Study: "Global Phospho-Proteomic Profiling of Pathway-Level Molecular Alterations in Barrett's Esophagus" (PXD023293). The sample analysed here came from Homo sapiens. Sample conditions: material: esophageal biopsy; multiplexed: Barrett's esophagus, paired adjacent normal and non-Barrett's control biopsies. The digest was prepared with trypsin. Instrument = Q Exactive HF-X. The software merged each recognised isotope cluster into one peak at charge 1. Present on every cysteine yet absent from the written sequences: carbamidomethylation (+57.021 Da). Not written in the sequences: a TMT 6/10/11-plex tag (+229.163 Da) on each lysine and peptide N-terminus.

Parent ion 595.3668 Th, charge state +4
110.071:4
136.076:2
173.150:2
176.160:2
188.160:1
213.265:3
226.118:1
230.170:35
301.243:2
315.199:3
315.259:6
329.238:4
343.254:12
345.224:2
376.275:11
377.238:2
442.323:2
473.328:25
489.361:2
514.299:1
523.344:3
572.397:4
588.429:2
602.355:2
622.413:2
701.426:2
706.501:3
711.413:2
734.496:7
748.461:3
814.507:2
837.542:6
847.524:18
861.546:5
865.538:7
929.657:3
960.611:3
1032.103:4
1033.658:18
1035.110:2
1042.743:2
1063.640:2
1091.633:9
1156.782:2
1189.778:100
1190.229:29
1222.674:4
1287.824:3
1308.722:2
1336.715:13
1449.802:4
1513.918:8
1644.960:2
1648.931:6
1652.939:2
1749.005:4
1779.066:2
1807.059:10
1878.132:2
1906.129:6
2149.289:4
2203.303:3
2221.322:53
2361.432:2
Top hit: FKMPEMNIKVPK
Certainty: secure
Formula: C99[13C]16H192N20[15N]4O24S2
Intensity explained: 39%
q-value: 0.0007
Protein match: Neuroblast differentiation-associated protein AHNAK (AHNAK, Q09666)
Organism: Homo sapiens
Measured neutral mass: 2377.438 Da
Residues whose order the peaks leave open: P4-E5
What each peak is: whole tag at 230.170, y1 at 376.275, b1 at 377.238, y2 at 473.328, y3 at 572.397, a2 at 706.501, b2 at 734.496, y9-H2O²⁺ at 748.461, a3 at 837.542, b3-H2O at 847.524, b3 at 865.538, y4 at 929.657, y5 at 1042.743, a5 at 1063.640, b5 at 1091.633, y6 at 1156.782, b6 at 1222.674, y7 at 1287.824, a7 at 1308.722, b7 at 1336.715, b8 at 1449.802, y9 at 1513.918, y10 at 1644.960, a9 at 1779.066, b9 at 1807.059, a10 at 1878.132, b10 at 1906.129